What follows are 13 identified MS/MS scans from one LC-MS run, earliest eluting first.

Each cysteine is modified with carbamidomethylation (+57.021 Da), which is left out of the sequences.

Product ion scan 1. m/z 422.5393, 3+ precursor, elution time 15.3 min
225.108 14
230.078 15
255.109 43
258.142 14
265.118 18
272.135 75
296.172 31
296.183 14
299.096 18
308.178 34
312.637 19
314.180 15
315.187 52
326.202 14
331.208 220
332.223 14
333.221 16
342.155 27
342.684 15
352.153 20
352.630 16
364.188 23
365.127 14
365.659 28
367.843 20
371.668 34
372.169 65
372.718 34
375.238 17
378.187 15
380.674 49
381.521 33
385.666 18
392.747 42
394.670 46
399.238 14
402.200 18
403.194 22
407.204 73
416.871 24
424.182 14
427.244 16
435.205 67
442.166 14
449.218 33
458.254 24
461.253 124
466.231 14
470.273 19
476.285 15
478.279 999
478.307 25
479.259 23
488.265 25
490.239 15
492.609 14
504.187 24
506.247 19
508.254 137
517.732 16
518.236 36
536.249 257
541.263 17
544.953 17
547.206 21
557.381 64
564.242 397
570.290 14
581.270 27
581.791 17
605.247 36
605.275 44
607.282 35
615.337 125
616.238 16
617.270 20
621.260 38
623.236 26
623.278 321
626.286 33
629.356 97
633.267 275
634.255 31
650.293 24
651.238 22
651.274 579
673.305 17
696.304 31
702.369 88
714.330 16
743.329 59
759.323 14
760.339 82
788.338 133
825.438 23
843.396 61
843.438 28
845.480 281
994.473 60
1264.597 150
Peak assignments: 255.109 (b2-NH3), 272.135 (b2), 314.180 (y3-NH3), 331.208 (y3), 342.155 (internal-HFG), 342.684 (y6-H2O^2+), 372.169 (internal-SHF), 385.666 (b6-H2O^2+), 394.670 (b6^2+), 407.204 (a3), 435.205 (b3), 449.218 (internal-RYE), 461.253 (y4-NH3), 478.279 (y4), 536.249 (a4), 564.242 (b4), 615.337 (y5), 623.278 (a5), 633.267 (b5-H2O), 634.255 (b5-NH3), 651.274 (b5), 702.369 (y6), 760.339 (a6), 788.338 (b6), 994.473 (y8)
Hits:
  DRYESHFGVR (confident, 99%)
Precursor mass error: +0.9 ppm

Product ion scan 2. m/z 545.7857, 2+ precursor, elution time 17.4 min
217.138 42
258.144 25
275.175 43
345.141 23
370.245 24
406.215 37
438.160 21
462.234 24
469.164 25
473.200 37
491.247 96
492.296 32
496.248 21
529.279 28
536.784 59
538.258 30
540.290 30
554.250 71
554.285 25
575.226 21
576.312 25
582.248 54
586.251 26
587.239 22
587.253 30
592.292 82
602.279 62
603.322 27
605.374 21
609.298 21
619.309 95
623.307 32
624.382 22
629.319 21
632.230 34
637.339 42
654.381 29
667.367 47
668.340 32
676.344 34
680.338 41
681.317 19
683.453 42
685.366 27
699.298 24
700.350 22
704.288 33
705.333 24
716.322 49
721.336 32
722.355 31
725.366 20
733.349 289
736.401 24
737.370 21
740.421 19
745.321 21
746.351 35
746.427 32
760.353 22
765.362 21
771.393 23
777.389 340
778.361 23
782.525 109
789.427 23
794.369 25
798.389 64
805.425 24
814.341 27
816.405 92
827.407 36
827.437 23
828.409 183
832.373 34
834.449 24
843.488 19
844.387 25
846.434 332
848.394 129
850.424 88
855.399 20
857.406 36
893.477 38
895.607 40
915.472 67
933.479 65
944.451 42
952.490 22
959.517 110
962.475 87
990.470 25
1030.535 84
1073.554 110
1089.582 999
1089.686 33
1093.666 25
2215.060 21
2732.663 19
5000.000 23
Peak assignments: 258.144 (y2-NH3), 275.175 (y2), 370.245 (b3), 406.215 (y3), 536.784 (precursor-H2O^2+), 592.292 (y4), 667.367 (b5-H2O), 668.340 (b5-NH3), 685.366 (b5), 721.336 (y5), 798.389 (b6-H2O), 816.405 (b6), 832.373 (y6-NH3), 944.451 (b7), 962.475 (y7)
Hits:
  KLQEWMQK (probable, 90%)
Precursor mass error: -6.6 ppm

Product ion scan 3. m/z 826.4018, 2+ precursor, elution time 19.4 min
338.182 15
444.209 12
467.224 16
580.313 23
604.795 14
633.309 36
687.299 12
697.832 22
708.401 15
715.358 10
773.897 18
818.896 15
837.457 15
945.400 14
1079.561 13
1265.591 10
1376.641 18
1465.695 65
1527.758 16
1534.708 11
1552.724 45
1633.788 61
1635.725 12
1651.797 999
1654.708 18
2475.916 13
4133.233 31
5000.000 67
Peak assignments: 338.182 (y2), 444.209 (b5), 467.224 (y3), 580.313 (y4), 604.795 (y9^2+), 633.309 (y10^2+), 687.299 (b7), 708.401 (y5), 837.457 (y6), 1079.561 (y8), 1265.591 (y10), 1651.797 (precursor)
Hits:
  ISADGENQEKIEYR (probable, 90%)
Precursor mass error: +2.5 ppm

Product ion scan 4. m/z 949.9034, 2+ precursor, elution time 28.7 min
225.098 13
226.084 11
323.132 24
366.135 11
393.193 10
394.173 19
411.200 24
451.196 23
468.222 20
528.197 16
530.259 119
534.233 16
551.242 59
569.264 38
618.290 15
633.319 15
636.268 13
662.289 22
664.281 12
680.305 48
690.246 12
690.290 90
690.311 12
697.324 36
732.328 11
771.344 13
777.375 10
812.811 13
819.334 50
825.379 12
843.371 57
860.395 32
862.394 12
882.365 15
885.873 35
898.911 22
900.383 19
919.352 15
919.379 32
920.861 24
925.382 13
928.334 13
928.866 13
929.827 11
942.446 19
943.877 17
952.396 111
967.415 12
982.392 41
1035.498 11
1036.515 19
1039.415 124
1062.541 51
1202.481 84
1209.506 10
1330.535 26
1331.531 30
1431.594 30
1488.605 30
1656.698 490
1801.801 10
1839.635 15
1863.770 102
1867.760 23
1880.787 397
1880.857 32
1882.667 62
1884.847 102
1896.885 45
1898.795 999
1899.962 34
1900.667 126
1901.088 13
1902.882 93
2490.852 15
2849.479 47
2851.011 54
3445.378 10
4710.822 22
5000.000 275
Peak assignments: 226.084 (b2), 530.259 (y4), 680.305 (b7-NH3), 690.290 (y5), 697.324 (b7), 771.344 (y13-H2O^2+), 819.334 (y6), 843.371 (b8-NH3), 860.395 (b8), 885.873 (y15-NH3^2+), 900.383 (b9-NH3), 982.392 (y7), 1039.415 (y8), 1202.481 (y9), 1209.506 (b11), 1431.594 (y11), 1656.698 (y14-NH3), 1898.795 (precursor)
Hits:
  (-17.03)-QNNAGTKYGYECPEER (confident, 99%)
Precursor mass error: +1.1 ppm

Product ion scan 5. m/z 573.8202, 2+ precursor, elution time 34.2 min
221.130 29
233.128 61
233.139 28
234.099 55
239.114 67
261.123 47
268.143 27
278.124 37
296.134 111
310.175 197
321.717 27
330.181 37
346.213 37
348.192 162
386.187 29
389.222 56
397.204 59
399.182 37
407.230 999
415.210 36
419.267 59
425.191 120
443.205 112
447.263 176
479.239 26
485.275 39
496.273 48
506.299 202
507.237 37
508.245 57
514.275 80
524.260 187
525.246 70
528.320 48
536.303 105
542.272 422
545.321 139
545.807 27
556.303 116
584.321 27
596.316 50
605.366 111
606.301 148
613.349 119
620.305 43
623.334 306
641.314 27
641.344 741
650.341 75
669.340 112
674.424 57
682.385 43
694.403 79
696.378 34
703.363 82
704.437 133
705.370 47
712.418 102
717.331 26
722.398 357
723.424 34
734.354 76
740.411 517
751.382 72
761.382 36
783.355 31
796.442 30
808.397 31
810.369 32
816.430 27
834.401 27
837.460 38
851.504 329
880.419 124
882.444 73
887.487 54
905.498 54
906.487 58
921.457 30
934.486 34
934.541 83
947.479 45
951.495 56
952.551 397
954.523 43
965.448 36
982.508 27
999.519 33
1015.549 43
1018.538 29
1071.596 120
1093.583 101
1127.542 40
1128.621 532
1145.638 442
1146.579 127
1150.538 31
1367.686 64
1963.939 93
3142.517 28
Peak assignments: 233.128 (internal-PY-CO), 239.114 (internal-HT), 261.123 (internal-PY), 268.143 (a3), 278.124 (b3-H2O), 296.134 (b3), 310.175 (y2), 330.181 (internal-TFV-H2O), 346.213 (internal-FVV), 348.192 (internal-TFV), 389.222 (y3-H2O), 407.230 (y3), 415.210 (a4), 425.191 (b4-H2O), 443.205 (b4), 447.263 (internal-TFVV), 506.299 (y4), 514.275 (a5), 524.260 (b5-H2O), 536.303 (y9-H2O^2+), 542.272 (b5), 605.366 (y5), 613.349 (a6), 623.334 (b6-H2O), 641.344 (b6), 704.437 (y6), 712.418 (a7), 722.398 (b7-H2O), 740.411 (b7), 837.460 (b8), 851.504 (y7), 934.541 (y8-H2O), 952.551 (y8), 982.508 (b9-H2O), 1071.596 (y9-H2O)
Hits:
  GHTFVVVPYK (confident, 99%)
Precursor mass error: +2.2 ppm

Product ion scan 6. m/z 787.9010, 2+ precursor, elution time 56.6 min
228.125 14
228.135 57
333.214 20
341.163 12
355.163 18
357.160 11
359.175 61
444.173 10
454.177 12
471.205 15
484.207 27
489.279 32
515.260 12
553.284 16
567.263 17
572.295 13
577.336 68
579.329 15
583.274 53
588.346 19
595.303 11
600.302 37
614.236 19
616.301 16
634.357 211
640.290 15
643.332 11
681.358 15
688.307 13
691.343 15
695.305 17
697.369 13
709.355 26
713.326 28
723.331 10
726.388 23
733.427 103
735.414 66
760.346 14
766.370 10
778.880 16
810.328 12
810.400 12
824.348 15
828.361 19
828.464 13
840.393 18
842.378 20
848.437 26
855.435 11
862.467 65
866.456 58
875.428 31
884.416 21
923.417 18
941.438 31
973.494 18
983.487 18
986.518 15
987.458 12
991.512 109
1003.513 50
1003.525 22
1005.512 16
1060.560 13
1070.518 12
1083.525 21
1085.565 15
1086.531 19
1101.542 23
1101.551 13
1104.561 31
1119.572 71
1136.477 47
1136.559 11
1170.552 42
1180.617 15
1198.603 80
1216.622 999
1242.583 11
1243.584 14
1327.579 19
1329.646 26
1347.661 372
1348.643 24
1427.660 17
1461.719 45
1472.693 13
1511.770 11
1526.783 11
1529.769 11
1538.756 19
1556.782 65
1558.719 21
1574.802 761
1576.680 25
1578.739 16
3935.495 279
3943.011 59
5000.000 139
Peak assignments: 489.279 (y4), 572.295 (b5), 588.346 (y5), 681.358 (a6), 691.343 (b6-H2O), 709.355 (b6), 735.414 (y6), 840.393 (b7), 848.437 (y7-H2O), 866.456 (y7), 987.458 (b8), 1003.513 (y8), 1086.531 (b9), 1104.561 (y9), 1348.643 (y11), 1461.719 (y12), 1574.802 (precursor)
Hits:
  LIDETHMFVSINR (probable, 90%)
Precursor mass error: -3.1 ppm
Protein: Tryptophan 2,3-dioxygenase (BJG266_LOCUS35067, A0A813U5I6)

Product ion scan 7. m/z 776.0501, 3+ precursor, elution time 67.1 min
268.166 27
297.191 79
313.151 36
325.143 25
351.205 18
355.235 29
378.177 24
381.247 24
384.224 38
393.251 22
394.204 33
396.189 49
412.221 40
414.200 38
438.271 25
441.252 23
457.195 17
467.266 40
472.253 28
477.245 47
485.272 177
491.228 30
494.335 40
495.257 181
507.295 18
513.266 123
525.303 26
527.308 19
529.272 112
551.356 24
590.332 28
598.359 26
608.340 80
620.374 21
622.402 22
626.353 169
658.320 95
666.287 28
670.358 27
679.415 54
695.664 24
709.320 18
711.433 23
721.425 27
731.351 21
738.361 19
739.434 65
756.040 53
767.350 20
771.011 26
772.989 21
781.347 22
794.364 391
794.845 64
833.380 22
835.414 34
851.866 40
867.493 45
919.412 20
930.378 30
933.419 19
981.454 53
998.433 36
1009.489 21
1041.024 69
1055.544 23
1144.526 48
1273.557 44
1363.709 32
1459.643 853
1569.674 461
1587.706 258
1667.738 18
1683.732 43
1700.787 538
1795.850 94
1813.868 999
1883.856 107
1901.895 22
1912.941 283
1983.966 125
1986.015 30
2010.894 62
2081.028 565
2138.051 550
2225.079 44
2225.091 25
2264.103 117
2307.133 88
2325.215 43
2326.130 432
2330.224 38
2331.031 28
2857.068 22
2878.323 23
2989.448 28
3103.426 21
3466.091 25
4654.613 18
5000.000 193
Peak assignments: 268.166 (internal-PAV), 313.151 (internal-QPS), 355.235 (internal-LIQ), 381.247 (internal-PAVL), 396.189 (b5-H2O), 414.200 (b5), 472.253 (y4), 485.272 (a6), 491.228 (y8^2+), 494.335 (internal-PAVLI), 495.257 (b6-H2O), 513.266 (b6), 529.272 (y5), 598.359 (a7), 608.340 (b7-H2O), 626.353 (b7), 658.320 (y6), 721.425 (b8-H2O), 739.434 (b8), 794.364 (y13^2+), 867.493 (b9), 981.454 (y8), 1041.024 (y18^2+), 1144.526 (y9), 1459.643 (y12), 1569.674 (y13-H2O), 1587.706 (y13), 1700.787 (y14), 1795.850 (y15-H2O), 1813.868 (y15), 1912.941 (y16), 1983.966 (y17), 2081.028 (y18), 2138.051 (y19), 2225.079 (y20), 2326.130 (precursor)
Hits:
  TSGPAVLIQPSMYWHEGPEAR (confident, 99%)
Precursor mass error: +3.1 ppm
Protein: Right handed beta helix domain-containing protein (EDS130_LOCUS40395, A0A814WPG5)

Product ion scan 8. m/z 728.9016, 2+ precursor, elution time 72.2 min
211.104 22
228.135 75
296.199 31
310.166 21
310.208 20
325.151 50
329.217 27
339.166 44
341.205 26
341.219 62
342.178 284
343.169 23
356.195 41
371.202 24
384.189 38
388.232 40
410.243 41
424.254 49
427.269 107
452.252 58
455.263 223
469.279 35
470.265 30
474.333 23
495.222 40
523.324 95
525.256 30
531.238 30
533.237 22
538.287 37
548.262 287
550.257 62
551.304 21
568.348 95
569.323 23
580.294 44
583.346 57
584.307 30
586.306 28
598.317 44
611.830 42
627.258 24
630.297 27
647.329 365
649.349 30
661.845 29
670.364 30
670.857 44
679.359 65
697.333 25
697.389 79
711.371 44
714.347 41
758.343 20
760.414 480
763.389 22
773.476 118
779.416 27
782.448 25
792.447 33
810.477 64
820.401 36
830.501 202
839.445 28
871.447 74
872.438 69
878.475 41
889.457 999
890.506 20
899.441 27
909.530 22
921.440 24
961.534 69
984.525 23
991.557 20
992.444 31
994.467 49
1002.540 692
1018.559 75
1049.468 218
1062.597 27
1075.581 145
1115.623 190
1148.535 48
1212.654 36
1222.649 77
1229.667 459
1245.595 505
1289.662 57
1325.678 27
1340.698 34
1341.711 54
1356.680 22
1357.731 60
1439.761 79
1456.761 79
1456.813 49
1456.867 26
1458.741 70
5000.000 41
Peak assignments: 211.104 (b2-NH3), 228.135 (b2), 325.151 (b3-NH3), 341.219 (internal-NLI), 342.178 (b3), 356.195 (internal-QNL), 371.202 (y3-NH3), 388.232 (y3), 427.269 (a4), 455.263 (b4), 469.279 (internal-QNLI), 470.265 (internal-NLIE), 531.238 (y4-NH3), 548.262 (y4), 568.348 (b5), 630.297 (y5-NH3), 647.329 (y5), 670.364 (y11-H2O^2+), 670.857 (y11-NH3^2+), 679.359 (y11^2+), 697.389 (b6), 760.414 (y6), 810.477 (b7), 871.447 (y7-H2O), 872.438 (y7-NH3), 889.457 (y7), 909.530 (b8), 984.525 (y8-H2O), 1002.540 (y8), 1115.623 (y9), 1212.654 (y10-NH3), 1229.667 (y10), 1340.698 (y11-NH3), 1341.711 (y11-NH3 M+1), 1357.731 (y11)
Hits:
  VQNLIELVCNVR (confident, 99%)
Precursor mass error: +1.3 ppm
Probable co-eluting peptide: VLPVGGDFFSYTR (2+, m/z 729.38): 523.324 (b6), 820.401 (y6), 992.444 (y8), 1049.468 (y9), 1148.535 (y10), 1245.595 (y11)

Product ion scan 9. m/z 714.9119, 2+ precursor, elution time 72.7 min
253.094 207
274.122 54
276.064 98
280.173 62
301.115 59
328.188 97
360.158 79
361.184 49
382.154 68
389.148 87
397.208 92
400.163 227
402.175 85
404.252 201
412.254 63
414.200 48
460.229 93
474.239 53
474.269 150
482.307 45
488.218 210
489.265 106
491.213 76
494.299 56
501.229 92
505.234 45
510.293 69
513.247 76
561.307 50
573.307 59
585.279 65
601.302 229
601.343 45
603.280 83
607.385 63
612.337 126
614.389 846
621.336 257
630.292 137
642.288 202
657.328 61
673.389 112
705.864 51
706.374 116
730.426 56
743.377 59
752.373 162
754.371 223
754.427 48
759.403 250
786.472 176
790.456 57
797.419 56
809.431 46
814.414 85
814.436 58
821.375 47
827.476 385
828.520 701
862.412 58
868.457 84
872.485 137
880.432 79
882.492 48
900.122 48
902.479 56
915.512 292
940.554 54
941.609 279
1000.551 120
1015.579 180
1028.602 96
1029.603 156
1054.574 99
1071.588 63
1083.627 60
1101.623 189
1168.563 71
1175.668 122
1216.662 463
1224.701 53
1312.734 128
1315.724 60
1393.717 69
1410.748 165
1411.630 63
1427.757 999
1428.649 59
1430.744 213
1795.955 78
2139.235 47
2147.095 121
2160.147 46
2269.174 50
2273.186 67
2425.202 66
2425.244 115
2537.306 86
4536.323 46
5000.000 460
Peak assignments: 328.188 (b3), 389.148 (internal-DCL), 404.252 (y4), 488.218 (b4), 573.307 (a5), 601.302 (b5), 614.389 (y6), 797.419 (b7-H2O), 828.520 (y8), 941.609 (y9), 1083.627 (y10-H2O), 1101.623 (y10), 1216.662 (y11), 1315.724 (y12)
Hits:
  LVDCLLTPISIGK (confident, 99%)
Precursor mass error: +2.4 ppm
Probable co-eluting peptide: DHFLEIIANDIK (2+, m/z 714.38): 253.094 (b2), 400.163 (b3), 489.265 (y4), 513.247 (b4), 642.288 (b5), 673.389 (y6), 786.472 (y7), 868.457 (b7), 915.512 (y8), 1028.602 (y9), 1168.563 (b10), 1175.668 (y10), 1312.734 (y11)

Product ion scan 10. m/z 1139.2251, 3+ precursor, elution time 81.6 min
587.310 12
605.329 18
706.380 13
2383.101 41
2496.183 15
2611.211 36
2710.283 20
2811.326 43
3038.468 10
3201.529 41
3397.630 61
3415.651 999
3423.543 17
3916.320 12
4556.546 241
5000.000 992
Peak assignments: 605.329 (b5), 706.380 (b6), 2383.101 (y20), 2496.183 (y21), 2611.211 (y22), 2710.283 (y23), 2811.326 (y24), 3038.468 (y26), 3201.529 (y27), 3415.651 (precursor)
Hits:
  TLYNLTVDLPNLTHSYAIQEEEEEGHLMR (probable, 90%)
Precursor mass error: +3.9 ppm

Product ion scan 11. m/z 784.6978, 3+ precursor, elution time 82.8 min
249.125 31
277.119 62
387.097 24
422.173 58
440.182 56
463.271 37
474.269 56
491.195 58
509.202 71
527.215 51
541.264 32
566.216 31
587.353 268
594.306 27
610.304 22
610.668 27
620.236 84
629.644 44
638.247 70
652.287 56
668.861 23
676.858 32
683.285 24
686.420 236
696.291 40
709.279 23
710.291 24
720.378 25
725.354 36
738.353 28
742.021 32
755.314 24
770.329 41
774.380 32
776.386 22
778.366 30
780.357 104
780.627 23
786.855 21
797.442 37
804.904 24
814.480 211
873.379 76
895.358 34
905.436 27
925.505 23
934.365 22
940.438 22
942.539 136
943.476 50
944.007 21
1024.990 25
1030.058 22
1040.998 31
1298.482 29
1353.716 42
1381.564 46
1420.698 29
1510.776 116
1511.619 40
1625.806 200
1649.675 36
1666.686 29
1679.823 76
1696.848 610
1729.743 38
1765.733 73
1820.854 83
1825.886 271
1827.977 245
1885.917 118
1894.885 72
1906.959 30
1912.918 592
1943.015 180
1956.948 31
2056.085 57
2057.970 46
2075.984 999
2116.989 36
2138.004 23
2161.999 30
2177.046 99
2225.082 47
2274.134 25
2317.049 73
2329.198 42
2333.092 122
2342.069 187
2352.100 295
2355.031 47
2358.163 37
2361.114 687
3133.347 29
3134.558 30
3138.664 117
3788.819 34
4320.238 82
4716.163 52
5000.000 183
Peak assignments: 249.125 (a2), 277.119 (b2), 422.173 (b3-H2O), 440.182 (b3), 474.269 (y4), 509.202 (b4-H2O), 527.215 (b4), 587.353 (y5), 638.247 (b5-H2O), 676.858 (y11^2+), 686.420 (y6), 709.279 (b6-H2O), 720.378 (y12^2+), 804.904 (y14-NH3^2+), 814.480 (y7), 895.358 (b8-H2O), 925.505 (y8-NH3), 942.539 (y8), 1510.776 (y13), 1625.806 (y14), 1649.675 (b14-NH3), 1666.686 (b14), 1679.823 (y15-NH3), 1696.848 (y15), 1765.733 (b15), 1825.886 (y16), 1912.918 (y17), 2057.970 (y18-H2O), 2075.984 (y18), 2352.100 (precursor)
Hits:
  EFYSEADASHCIQQVLEAVR (probable, 90%)
Precursor mass error: -5.8 ppm

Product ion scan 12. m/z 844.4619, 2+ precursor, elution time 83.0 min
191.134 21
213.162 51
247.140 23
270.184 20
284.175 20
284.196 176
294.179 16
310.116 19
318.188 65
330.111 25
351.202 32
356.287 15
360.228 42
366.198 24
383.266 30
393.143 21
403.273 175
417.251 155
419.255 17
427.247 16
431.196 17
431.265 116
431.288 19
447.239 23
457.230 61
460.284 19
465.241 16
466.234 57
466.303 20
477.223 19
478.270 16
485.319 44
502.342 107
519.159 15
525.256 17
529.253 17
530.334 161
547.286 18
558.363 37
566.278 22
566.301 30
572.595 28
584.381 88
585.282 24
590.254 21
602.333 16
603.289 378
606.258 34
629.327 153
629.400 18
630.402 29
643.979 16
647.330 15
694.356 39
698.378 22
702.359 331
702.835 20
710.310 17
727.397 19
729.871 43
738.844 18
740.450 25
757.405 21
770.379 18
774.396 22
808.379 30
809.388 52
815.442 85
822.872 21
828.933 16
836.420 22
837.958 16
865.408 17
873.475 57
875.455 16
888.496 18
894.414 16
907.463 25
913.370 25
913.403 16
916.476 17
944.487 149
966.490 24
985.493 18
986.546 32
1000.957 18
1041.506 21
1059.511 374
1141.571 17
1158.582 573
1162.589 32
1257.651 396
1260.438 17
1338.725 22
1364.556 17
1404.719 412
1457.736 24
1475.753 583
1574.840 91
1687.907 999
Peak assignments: 213.162 (b2), 284.196 (b3), 294.179 (y2), 310.116 (internal-HDG), 351.202 (y3), 403.273 (a4), 417.251 (internal-VAFV), 431.265 (b4), 457.230 (internal-VDEL), 466.234 (y4), 502.342 (a5), 530.334 (b5), 585.282 (y5-H2O), 603.289 (y5), 629.327 (y11^2+), 629.400 (b6), 694.356 (y12-NH3^2+), 702.359 (y6), 729.871 (y13-NH3^2+), 815.442 (y7), 873.475 (b8), 944.487 (y8), 986.546 (b9), 1041.506 (y9-H2O), 1059.511 (y9), 1158.582 (y10), 1257.651 (y11), 1404.719 (y12), 1457.736 (y13-H2O), 1475.753 (y13), 1574.840 (y14), 1687.907 (precursor)
Hits:
  LVAFVVDELVHDGFK (confident, 99%)
Precursor mass error: +6.6 ppm

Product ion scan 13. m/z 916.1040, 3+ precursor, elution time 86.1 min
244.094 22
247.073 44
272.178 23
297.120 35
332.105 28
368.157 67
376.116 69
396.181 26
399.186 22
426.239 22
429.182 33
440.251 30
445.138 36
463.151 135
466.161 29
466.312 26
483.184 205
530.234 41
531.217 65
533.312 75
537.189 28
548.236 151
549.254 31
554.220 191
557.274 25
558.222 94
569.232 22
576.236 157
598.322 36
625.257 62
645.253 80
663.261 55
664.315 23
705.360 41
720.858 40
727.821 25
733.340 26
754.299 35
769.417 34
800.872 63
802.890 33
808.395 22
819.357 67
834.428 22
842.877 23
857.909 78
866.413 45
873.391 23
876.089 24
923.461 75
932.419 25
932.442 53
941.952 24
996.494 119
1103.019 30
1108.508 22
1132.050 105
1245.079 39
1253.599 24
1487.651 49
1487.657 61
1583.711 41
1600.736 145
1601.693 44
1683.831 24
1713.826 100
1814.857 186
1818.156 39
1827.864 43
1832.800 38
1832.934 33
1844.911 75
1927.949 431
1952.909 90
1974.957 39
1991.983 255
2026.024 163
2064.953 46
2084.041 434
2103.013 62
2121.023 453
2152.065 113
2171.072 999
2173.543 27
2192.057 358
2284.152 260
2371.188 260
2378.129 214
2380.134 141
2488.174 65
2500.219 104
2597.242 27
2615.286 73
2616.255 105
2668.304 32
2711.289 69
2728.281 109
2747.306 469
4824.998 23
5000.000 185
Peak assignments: 247.073 (b2), 376.116 (b3), 445.138 (b4-H2O), 463.151 (b4), 533.312 (y4), 548.236 (a5), 558.222 (b5-H2O), 576.236 (b5), 645.253 (b6-H2O), 663.261 (b6), 664.315 (y11^2+), 705.360 (y6), 800.872 (y13^2+), 819.357 (b8), 932.442 (b9), 1487.651 (y12), 1583.711 (y13-NH3), 1600.736 (y13), 1713.826 (y14), 1814.857 (y15), 1927.949 (y16), 2084.041 (y18), 2171.072 (y19), 2284.152 (y20), 2371.188 (y21), 2500.219 (y22), 2597.242 (y23-H2O), 2615.286 (y23)
Hits:
  MDESLSGVLTILCNHSFHGDCLIK (confident, 99%)
Precursor mass error: -0.8 ppm

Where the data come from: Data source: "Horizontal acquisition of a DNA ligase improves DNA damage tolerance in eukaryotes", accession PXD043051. Material from Adineta vaga was analysed. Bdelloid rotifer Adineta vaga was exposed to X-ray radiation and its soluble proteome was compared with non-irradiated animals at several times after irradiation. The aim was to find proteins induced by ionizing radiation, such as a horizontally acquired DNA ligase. Sample details: material: whole animal soluble protein extract. Peptides were generated by digestion with trypsin. The mass spectrometer used for acquisition was timsTOF Pro.